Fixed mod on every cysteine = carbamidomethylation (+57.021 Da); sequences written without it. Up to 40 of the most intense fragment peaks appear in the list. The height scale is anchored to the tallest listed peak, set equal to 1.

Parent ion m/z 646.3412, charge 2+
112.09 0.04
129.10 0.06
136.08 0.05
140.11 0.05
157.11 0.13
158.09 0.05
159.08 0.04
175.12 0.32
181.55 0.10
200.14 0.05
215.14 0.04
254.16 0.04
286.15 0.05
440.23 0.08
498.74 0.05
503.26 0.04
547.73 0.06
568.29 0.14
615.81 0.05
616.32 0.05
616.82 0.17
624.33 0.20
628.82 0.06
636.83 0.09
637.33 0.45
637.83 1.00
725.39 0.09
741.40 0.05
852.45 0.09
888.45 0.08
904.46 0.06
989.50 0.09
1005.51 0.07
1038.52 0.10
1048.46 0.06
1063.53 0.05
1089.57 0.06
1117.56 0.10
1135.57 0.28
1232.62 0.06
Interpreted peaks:
| m/z | ion |
|---|---|
| 175.12 | y1 |
| 852.45 | y6 |
| 1038.52 | y8 |
| 1135.57 | y9 |
| 568.29 | y9++ |
| 254.16 | b2 |
| 440.23 | b4 |
| 725.39 | b6 |
| 888.45 | b7 |
| 989.50 | b8 |
| 1117.56 | b9 |
| 157.11 | y1-H2O |
| 158.09 | y1-NH3 |
| 286.15 | y2-NH3 |
| 1089.57 | a9 |
| 637.33 | p-H2O++ |
| 637.83 | p-NH3++ |
| 112.09 | imm(R-NH3) |
| 136.08 | imm(Y) |
Hits:
#1 RPGEK(prop)TYTQR (90%)
Mods: propionylation on K5 | Elemental formula: C55H90N18O18 | Mass error: -0.2 ppm | Protein match: Splicing factor, proline- and glutamine-rich (SFPQ, P23246) | Position in protein: 287-296 | Species: Homo sapiens | Observed mass: 1290.668 Da | Residues the ladder does not order: G3-E4, K5-T6

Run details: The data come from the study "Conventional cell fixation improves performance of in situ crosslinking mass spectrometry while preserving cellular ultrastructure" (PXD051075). Species in the dataset: Escherichia coli and Homo sapiens. Sample conditions: strain: A549; material: cells; treatment: 4% formaldehyde fixation; dose: 1 mM labeling reagent; time: 30 min labeling; medium: Ham's F-12K with 10% FBS. The proteins underwent trypsin digestion. The fragmentation method was HCD, and the measurements were made on Orbitrap Eclipse.